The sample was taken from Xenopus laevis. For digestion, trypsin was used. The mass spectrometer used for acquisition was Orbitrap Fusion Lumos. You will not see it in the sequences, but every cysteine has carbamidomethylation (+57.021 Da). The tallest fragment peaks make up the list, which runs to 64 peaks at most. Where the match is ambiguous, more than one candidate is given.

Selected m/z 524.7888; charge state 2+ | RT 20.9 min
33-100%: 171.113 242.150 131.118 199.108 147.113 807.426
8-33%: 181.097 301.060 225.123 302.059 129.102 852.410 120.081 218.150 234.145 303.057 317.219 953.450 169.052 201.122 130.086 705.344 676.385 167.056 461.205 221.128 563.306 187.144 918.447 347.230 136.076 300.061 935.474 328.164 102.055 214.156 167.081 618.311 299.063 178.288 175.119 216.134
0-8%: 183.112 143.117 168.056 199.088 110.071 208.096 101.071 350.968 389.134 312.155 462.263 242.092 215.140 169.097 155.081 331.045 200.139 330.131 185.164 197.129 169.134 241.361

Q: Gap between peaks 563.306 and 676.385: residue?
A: The gap comes to 113.079. The residue that fits is leucine or isoleucine (L/I), residue mass 113.084.

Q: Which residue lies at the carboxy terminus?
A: Lysine, K.

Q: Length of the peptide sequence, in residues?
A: Residue count: 9.

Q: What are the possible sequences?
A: {"IQMLTDISK": "99%"}

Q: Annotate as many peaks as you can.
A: y(1) = 147.113, y(2) = 234.145, y(3) = 347.230, y(4) = 462.263, y(5) = 563.306, y(6) = 676.385, y(7) = 807.426, y(8) = 935.474, b(2) = 242.150, y(1)-H2O = 129.102, y(1)-NH3 = 130.086, y(2)-H2O = 216.134, y(8)-NH3 = 918.447, b(2)-NH3 = 225.123, a(2) = 214.156, internal-MLTD = 461.205, Q immonium = 101.071

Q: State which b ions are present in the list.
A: b2.

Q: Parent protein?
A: Anillin (LOC108714167, A0A8J1MYX5), residues 94 to 102; number of other genes with the same peptide: 1.

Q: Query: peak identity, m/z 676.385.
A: The peak at m/z 676.385 is y(6): the last 6 residues (LTDISK), charge 1+.